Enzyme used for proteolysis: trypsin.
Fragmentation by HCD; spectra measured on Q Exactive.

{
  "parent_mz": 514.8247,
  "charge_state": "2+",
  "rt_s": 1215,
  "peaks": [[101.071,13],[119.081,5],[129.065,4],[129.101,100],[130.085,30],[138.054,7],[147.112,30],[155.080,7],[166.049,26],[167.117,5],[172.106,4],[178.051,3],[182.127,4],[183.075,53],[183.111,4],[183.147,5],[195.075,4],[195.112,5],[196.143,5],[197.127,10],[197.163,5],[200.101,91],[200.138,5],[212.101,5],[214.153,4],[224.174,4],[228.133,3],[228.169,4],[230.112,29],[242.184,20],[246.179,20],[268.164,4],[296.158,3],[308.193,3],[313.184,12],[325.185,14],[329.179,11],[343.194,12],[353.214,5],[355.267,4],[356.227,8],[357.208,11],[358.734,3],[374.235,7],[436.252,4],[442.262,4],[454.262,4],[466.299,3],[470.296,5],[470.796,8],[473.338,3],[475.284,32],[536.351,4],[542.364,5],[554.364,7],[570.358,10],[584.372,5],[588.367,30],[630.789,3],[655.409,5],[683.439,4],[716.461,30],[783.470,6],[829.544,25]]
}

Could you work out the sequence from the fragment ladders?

Precursor (2+) at m/z 514.8247: neutral mass 1027.635 Da.

y-ion ladder, read starting at the C-terminus, from H2O plus a proton (19.018):
y1 147.112: +128.094 = K
y2 246.179: +99.067 = V
y3 374.235: +128.056 = Q
y4 475.284: +101.049 = T
y5 588.367: +113.083 = L/I
y6 716.461: +128.094 = K
y7 829.544: +113.083 = L/I
Subtract the last y ion from the whole peptide (MH+): 199.10 = a gap that could be A + Q

b fragments, read from the N-terminus, starting with one proton (1.007):
b2 200.101: +199.094 = a gap that could be A + Q
b3 313.184: +113.083 = L/I
b5 554.364: +241.180 = a gap that could be K + L/I
b6 655.409: +101.045 = T
b7 783.470: +128.061 = Q
Delta (MH+ - H2O - last b): 227.16 = a gap that could be K + V

Sequence with mass gaps: [199.094 Da]LKLTQVK. Mass does not tell L from I, so L stands for either.

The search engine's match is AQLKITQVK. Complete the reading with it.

- AQ: calculated 199.096, observed 199.094
Calculated mass 1027.639 Da; observed 1027.635 Da.

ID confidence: firm, 99%
What each peak is:
* 101.071 = imm Q
* 129.101 = y1-H2O
* 130.085 = y1-NH3
* 147.112 = y1
* 172.106 = a2
* 183.075 = b2-NH3
* 200.101 = b2
* 200.138 = internal-QV-CO
* 212.101 = internal-TQ-H2O
* 228.133 = internal-QV
* 228.169 = y2-H2O
* 230.112 = internal-TQ
* 242.184 = internal-LK
* 246.179 = y2
* 296.158 = b3-NH3
* 313.184 = b3
* 325.185 = internal-ITQ-H2O
* 329.179 = internal-TQV
* 343.194 = internal-ITQ
* 355.267 = internal-LKI
* 356.227 = y3-H2O
* 357.208 = y3-NH3
* 358.734 = y6^2+
* 374.235 = y3
* 442.262 = internal-ITQV
* 470.296 = y8-H2O^2+
* 470.796 = y8-NH3^2+
* 475.284 = y4
* 536.351 = b5-H2O
* 554.364 = b5
* 570.358 = y5-H2O
* 588.367 = y5
* 655.409 = b6
* 716.461 = y6
* 783.470 = b7
* 829.544 = y7